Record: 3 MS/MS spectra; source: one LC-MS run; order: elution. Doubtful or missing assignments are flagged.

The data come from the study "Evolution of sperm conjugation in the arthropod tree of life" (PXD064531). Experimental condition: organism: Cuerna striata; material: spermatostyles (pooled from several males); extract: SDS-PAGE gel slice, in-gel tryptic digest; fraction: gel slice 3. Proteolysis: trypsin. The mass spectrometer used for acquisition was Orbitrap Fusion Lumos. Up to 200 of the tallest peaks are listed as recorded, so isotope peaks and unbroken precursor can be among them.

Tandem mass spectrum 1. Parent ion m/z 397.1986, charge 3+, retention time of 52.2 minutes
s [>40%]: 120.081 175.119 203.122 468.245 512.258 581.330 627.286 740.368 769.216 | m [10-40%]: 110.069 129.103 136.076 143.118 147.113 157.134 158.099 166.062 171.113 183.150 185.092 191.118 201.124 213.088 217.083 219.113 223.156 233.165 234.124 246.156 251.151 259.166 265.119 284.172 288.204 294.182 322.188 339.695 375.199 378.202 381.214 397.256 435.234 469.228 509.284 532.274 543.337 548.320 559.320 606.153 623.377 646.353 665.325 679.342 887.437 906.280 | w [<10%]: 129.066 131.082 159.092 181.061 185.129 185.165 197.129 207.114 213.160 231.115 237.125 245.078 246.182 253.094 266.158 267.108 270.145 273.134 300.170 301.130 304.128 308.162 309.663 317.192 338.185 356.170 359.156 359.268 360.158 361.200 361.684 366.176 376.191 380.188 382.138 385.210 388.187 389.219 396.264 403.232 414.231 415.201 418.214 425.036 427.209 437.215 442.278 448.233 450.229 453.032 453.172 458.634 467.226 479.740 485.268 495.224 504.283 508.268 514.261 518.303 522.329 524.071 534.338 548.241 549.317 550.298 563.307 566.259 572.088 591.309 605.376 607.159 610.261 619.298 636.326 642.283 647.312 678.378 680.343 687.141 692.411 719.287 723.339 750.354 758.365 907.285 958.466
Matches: unassigned
A peptide near this m/z would explain some peaks: MVAFIDHEAR (3+), giving y1 at 175.119, b2 at 231.115, y2 at 246.156, y3 at 375.199, y4 at 512.258, y5 at 627.286, y6 at 740.368, y7 at 887.437

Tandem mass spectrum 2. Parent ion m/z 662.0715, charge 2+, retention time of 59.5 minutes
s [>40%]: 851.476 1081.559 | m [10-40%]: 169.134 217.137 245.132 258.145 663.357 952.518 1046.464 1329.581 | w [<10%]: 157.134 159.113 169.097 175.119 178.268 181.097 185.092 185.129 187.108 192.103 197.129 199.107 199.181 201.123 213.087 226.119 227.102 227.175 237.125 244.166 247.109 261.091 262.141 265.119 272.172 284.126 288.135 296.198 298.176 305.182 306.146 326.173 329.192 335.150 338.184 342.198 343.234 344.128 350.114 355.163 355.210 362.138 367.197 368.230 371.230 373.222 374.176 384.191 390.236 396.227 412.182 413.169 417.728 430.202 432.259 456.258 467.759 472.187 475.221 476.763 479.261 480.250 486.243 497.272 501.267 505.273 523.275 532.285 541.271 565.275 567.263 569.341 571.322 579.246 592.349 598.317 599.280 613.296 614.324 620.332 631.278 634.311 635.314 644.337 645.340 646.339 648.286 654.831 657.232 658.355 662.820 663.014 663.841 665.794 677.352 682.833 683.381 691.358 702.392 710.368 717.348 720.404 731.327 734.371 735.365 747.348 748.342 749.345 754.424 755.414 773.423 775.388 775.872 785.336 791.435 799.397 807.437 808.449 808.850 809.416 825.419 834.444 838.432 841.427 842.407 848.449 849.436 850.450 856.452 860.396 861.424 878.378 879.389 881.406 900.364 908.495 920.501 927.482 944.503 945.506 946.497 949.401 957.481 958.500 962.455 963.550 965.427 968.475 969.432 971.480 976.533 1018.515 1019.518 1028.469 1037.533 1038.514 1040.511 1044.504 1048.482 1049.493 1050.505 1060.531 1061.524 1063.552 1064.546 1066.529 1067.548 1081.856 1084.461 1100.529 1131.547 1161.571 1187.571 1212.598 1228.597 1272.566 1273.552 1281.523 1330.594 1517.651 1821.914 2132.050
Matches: no confident match

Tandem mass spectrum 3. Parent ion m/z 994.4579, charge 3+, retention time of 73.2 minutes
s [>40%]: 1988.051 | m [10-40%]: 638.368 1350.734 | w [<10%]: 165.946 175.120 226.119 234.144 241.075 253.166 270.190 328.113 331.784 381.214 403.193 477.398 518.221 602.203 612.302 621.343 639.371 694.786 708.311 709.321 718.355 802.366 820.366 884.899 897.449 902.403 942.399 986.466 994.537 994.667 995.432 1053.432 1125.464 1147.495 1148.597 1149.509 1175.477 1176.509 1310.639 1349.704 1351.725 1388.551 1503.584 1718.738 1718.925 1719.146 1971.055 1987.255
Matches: none found